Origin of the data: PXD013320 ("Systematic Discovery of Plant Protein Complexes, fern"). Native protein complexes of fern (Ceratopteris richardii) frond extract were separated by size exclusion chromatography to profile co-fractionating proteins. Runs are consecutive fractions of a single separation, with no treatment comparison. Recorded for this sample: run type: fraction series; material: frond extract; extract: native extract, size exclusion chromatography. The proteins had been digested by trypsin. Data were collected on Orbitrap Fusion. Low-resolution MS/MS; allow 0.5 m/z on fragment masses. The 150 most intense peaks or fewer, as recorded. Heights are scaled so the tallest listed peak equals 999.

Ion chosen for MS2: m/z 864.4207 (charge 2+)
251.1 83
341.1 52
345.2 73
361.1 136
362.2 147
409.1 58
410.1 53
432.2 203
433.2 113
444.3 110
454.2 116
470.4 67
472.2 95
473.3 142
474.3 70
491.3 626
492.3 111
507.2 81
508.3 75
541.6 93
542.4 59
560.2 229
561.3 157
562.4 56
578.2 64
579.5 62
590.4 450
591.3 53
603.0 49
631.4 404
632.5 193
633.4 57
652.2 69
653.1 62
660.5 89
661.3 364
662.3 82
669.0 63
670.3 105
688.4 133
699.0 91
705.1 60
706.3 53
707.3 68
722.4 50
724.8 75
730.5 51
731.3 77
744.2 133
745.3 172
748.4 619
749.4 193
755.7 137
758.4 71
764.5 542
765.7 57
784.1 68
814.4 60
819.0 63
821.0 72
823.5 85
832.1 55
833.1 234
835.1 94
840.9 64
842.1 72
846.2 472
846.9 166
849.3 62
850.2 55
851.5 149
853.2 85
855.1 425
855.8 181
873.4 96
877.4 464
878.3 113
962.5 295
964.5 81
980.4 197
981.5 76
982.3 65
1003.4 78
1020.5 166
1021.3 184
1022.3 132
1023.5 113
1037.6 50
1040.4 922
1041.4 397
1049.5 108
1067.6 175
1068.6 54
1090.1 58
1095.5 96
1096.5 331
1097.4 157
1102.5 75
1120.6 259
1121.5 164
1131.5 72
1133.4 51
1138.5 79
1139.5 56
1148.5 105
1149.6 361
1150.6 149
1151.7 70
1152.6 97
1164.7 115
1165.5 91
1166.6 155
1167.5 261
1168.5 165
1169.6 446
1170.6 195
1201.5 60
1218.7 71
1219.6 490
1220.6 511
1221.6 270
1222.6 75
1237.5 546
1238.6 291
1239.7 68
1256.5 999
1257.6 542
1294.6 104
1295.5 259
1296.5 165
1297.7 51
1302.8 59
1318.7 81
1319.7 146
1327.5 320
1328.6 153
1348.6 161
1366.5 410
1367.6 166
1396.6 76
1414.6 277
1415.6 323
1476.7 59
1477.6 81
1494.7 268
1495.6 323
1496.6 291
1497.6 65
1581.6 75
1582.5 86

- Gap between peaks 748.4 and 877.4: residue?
  Subtraction gives 129.0, which matches the residue mass of glutamate (E) (129.0).

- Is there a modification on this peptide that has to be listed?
  Nope.

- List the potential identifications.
  SLLSASEYESAVEQSK
Estimated confidence: near certain, 99%

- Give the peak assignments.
  362.2 [y3]; 491.3 [y4]; 590.4 [y5]; 661.3 [y6]; 748.4 [y7]; 877.4 [y8]; 1040.4 [y9]; 1169.6 [y10]; 1256.5 [y11]; 1327.5 [y12]; 1414.6 [y13]; 764.5 [y14^2]; 821.0 [y15^2]; 472.2 [b5]; 688.4 [b7]; 851.5 [b8]; 980.4 [b9]; 1067.6 [b10]; 1138.5 [b11]; 1237.5 [b12]; 1366.5 [b13]; 1494.7 [b14]; 1581.6 [b15]; 345.2 [y3-17]; 731.3 [y7-17]; 1396.6 [y13-18]; 454.2 [b5-18]; 670.3 [b7-18]; 962.5 [b9-18]; 1049.5 [b10-18]; 1219.6 [b12-18]; 1348.6 [b13-18]; 1476.7 [b14-18]; 1477.6 [b14-17]; 444.3 [a5]; 855.1 [parent-18^2]; 492.3 [y4+i]; 591.3 [y5+i]; 662.3 [y6+i]; 749.4 [y7+i]; 878.3 [y8+i]; 981.5 [b9+i]; 1041.4 [y9+i]; 1068.6 [b10+i]; 1139.5 [b11+i]; 1170.6 [y10+i]; 1238.6 [b12+i]; 1257.6 [y11+i]; 1328.6 [y12+i]; 1367.6 [b13+i]; 1582.5 [b15+i]